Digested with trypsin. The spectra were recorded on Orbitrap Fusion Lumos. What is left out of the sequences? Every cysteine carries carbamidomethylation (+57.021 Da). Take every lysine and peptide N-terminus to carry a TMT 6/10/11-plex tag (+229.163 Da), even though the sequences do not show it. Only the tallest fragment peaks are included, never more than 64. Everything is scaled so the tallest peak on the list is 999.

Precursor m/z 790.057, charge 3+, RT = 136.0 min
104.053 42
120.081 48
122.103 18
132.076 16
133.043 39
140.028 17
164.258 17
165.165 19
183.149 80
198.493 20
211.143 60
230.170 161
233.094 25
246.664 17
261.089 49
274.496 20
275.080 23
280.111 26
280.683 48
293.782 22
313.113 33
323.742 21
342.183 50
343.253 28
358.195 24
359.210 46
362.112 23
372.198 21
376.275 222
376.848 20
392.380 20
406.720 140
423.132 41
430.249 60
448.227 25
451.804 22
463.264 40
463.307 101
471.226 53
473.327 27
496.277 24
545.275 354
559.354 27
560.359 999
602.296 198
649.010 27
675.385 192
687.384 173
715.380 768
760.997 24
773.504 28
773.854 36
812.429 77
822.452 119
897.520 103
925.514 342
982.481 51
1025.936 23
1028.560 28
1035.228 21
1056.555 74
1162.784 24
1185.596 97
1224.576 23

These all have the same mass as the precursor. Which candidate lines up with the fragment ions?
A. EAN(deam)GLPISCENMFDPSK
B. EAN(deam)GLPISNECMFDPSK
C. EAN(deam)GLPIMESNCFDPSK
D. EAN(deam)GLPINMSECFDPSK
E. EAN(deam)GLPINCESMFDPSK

Answer: C

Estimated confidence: 99%
Interpreted peaks:
104.05 → imm. M
120.08 → imm. F
133.04 → imm. C(cam)
183.15 → internal-LP-CO
211.14 → internal-LP
230.17 → tag ion
233.09 → internal-ME-CO
261.09 → internal-ME
275.08 → internal-NC
280.68 → y3²⁺
342.18 → internal-PIM
359.21 → b1
362.11 → internal-SNC
376.28 → y1
423.13 → internal-CFD
430.25 → b2
463.31 → y2
471.23 → internal-PIME
545.28 → b3
560.36 → y3
602.30 → b4
675.39 → y4
687.38 → a5
715.38 → b5
812.43 → b6
822.45 → y5
897.52 → a7
925.51 → b7
982.48 → y6
1028.56 → a8
1056.56 → b8
1185.60 → b9